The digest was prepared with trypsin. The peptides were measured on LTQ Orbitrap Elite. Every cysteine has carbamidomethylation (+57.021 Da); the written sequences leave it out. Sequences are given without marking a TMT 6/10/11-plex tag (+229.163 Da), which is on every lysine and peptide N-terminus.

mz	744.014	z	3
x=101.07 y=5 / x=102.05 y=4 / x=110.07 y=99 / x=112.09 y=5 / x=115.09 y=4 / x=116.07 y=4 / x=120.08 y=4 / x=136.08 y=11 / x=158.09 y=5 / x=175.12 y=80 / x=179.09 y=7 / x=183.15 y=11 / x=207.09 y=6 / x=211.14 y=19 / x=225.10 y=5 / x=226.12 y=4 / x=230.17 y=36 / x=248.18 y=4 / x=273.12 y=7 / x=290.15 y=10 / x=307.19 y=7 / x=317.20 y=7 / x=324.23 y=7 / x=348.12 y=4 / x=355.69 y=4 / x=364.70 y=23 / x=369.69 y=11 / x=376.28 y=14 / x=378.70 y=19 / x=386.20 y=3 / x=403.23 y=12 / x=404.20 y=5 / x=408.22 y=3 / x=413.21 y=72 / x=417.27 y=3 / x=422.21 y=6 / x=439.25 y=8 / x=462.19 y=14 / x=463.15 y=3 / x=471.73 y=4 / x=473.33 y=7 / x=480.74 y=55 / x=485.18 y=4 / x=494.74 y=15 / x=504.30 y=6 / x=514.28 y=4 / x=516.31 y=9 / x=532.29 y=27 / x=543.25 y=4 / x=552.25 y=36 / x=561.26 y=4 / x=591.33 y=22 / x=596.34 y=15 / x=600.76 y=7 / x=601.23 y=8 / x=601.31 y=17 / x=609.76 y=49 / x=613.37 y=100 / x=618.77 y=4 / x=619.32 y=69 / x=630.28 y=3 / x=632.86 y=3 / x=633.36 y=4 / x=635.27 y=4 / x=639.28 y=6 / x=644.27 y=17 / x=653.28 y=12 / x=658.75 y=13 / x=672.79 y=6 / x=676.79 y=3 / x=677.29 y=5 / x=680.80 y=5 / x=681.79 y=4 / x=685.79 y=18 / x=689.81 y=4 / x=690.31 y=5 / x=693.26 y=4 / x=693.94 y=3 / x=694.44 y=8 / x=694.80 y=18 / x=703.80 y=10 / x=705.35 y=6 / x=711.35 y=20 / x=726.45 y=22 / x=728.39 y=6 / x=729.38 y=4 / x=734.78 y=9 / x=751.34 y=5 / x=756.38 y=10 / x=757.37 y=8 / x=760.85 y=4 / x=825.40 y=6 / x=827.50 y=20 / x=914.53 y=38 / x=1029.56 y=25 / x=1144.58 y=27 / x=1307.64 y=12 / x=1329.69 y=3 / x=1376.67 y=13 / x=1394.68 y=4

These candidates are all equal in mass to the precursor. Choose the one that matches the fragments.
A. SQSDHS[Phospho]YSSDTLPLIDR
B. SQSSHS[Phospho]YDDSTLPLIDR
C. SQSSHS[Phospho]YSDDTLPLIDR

Option B, SQSSHS[Phospho]YDDSTLPLIDR. The b and y ions that match come to 12 for A, 20 for B and 16 for C.

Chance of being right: 0.99
Assigned peaks: 101.07 immonium Q | 110.07 immonium H | 112.09 immonium R-NH3 | 136.08 immonium Y | 158.09 y1-NH3 | 175.12 y1 | 183.15 internal-LP-CO | 207.09 internal-SH-H2O | 211.14 internal-LP | 225.10 internal-SH | 230.17 intact tag | 273.12 y2-NH3 | 290.15 y2 | 307.19 y5(2+) | 317.20 b1 | 324.23 internal-LPL | 369.69 b5-H2O(2+) | 378.70 b5(2+) | 386.20 y3-NH3 | 403.23 y3 | 413.21 b6-H3PO4(2+) | 417.27 a2 | 439.25 internal-PLID | 462.19 b6(2+) | 494.74 b7-H3PO4(2+) | 504.30 a3 | 514.28 b3-H2O | 516.31 y4 | 532.29 b3 | 552.25 b8-H3PO4(2+) | 591.33 a4 | 596.34 y5-NH3 | 601.23 b8(2+) | 601.31 b4-H2O | 609.76 b9-H3PO4(2+) | 613.37 y5 | 619.32 b4 | 653.28 b10-H3PO4(2+) | 658.75 b9(2+) | 693.26 b10-H2O(2+) | 703.80 b11-H3PO4(2+) | 711.35 p-H3PO4(3+) | 726.45 y6 | 728.39 a5 | 756.38 b5 | 757.37 y13-H3PO4(2+) | 825.40 b6-H3PO4 | 827.50 y7 | 914.53 y8 | 1029.56 y9 | 1144.58 y10 | 1307.64 y11 | 1376.67 y12-H3PO4